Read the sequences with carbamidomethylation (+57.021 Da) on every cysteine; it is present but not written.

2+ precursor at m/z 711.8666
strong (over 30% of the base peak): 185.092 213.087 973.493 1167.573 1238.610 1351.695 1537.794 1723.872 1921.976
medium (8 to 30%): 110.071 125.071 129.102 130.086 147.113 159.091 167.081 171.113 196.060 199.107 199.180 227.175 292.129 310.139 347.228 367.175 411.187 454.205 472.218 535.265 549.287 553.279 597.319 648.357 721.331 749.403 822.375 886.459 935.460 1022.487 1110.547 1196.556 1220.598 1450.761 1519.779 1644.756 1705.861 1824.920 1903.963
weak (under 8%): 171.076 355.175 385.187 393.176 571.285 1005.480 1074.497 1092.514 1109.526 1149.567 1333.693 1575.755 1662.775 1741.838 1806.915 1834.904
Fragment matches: 199.180: a2, 227.175: b2, 535.265: y4, 721.331: y6, 822.375: y7, 935.460: y8, 1022.487: y9, 1109.526: y10, 1196.556: y11
Likeliest peptide: LLSSSLTADCSLR
ID confidence: 0.90
Alternative assignments: nothing close
Chemical formula: C58H103N17O22S; Monoisotopic mass: 1421.7184 Da; Share of listed intensity explained: 12%; Bonds covered: 7 of 12; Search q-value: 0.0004; Observed mass: 1421.719 Da
Probable co-eluting peptide: DPPTWSVLAGHSHTVSDSIK/3 at m/z 712.02, with 147.113: y1, 213.087: b2, 310.139: b3, 347.228: y3, 411.187: b4, 549.287: y5, 648.357: y6, 749.403: y7, 886.459: y8, 973.493: y9, 1110.547: y10, 1167.573: y11, 1238.610: y12, 1351.695: y13, 1450.761: y14, 1537.794: y15, 1723.872: y16, 1824.920: y17, 1921.976: y18

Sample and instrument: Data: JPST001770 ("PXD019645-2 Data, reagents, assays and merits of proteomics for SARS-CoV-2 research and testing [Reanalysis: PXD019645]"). Proteolysis was carried out with trypsin. Analysis was carried out on Orbitrap Fusion Lumos.